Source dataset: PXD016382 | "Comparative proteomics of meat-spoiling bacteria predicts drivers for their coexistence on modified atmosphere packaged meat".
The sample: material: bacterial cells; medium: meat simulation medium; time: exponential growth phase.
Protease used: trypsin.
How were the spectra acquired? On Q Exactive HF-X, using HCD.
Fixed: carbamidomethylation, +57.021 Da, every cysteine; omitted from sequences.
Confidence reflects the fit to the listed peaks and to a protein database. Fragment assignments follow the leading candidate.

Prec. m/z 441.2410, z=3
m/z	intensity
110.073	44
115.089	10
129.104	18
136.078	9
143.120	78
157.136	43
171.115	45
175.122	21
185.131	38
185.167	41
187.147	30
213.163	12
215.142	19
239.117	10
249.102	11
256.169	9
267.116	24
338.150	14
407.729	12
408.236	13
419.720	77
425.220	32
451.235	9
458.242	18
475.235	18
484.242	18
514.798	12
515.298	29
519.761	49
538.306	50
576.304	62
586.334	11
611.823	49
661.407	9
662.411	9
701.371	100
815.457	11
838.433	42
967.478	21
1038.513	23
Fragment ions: y(1) = 175.12; y(3) = 425.22; y(4) = 538.31; y(5) = 701.37; y(6) = 838.43; y(6)(2+) = 419.72; y(7) = 967.48; y(7)(2+) = 484.24; y(8) = 1038.51; y(8)(2+) = 519.76; y(9)(2+) = 576.30; y(10)(2+) = 611.82; b(2) = 171.12; y(7)-18(2+) = 475.24; a(2) = 143.12; internal AL-28 = 157.14; internal AL = 185.13; internal ALA = 256.17; internal AEH = 338.15; internal LAEH = 451.24; imm. H = 110.07; imm. Y = 136.08
Best candidate: VALAEHYISYR (99%)
Modified residues: none
Formula: C61H92N16O17
Monoisotopic mass: 1320.6826 Da
Precursor error: +14.0 ppm
Taxon: Carnobacterium divergens
Residues the ladder does not order: S9-Y10